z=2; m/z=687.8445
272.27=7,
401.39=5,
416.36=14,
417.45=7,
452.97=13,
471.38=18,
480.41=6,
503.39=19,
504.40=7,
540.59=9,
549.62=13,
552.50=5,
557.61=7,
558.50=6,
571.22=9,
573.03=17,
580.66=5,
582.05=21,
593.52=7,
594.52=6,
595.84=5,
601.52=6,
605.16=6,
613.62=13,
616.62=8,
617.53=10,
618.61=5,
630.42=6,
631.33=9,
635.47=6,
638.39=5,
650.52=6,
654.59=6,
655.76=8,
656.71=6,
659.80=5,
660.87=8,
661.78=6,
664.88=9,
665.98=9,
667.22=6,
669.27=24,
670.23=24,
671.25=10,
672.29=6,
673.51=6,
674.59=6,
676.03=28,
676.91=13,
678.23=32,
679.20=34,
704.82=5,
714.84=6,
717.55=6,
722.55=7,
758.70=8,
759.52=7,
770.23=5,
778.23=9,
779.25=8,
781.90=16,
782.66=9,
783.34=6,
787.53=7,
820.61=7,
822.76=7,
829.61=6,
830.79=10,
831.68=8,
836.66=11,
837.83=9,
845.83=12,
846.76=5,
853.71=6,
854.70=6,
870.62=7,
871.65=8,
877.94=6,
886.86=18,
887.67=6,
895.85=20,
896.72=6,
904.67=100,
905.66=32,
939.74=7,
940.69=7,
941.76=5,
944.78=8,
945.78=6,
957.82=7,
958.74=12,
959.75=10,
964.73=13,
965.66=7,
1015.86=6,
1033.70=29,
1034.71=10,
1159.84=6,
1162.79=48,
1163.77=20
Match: VIEEPDVLM[+15.9949]DAK
Confidence in the match: high, 99%
Modifications: oxidation on M9
Molecular formula: C59H99N13O22S
Theoretical neutral mass: 1373.6748 Da
Error: -0.3 ppm
Bonds covered: 5 of 11
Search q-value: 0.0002
Protein match: ATP-dependent Clp protease proteolytic subunit (SELMODRAFT_424284, D8SPE0)
Location: 316-327
Organism: Selaginella moellendorffii
Measured neutral mass: 1373.674 Da
Interpreted peaks: y8(2+) at 452.97, b4 at 471.38, y4 at 480.41, a5 at 540.59, y10(2+) at 582.05, y5 at 593.52, y6-18 at 674.59, precursor-18(2+) at 679.20, b8 at 895.85, b8+i at 896.72, y8 at 904.67, y8+i at 905.66, y9 at 1033.70, y9+i at 1034.71, y10 at 1162.79, y10+i at 1163.77

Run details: Sample: Selaginella moellendorffii. Experimental condition: run type: fraction series; material: green tissue; extract: native protein extract, size exclusion chromatography; fraction: SEC fraction 20. Digestion of the proteins employed trypsin. The instrument used was Orbitrap Fusion Lumos. Low-resolution MS/MS; allow 0.5 m/z on fragment masses.